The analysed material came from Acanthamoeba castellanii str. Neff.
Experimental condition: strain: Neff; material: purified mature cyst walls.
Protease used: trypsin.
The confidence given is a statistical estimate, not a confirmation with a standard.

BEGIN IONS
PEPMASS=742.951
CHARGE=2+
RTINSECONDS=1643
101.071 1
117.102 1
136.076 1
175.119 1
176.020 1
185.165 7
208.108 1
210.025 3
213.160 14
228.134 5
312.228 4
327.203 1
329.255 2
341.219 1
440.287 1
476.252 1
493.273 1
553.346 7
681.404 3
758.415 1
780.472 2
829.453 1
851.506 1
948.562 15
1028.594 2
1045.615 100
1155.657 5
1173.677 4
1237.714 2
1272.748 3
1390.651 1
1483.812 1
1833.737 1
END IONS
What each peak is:
* 175.12 = y1
* 553.35 = y5
* 681.40 = y6
* 780.47 = y7
* 851.51 = y8
* 948.56 = y9
* 1045.62 = y10
* 1173.68 = y11
* 1272.75 = y12
* 213.16 = b2
* 312.23 = b3
* 440.29 = b4
* 1028.59 = y10-NH3
* 185.17 = a2
* 228.13 = VQ internal
* 327.20 = VVQ internal
* 493.27 = PPAVQ internal
* 101.07 = imm Q
Ranked matches:
  IVVQPPAVQPPALR, almost certain, 99%
Molecular formula: C69H117N19O17 | Intensity explained: 88% | Bond coverage: 9 of 13 | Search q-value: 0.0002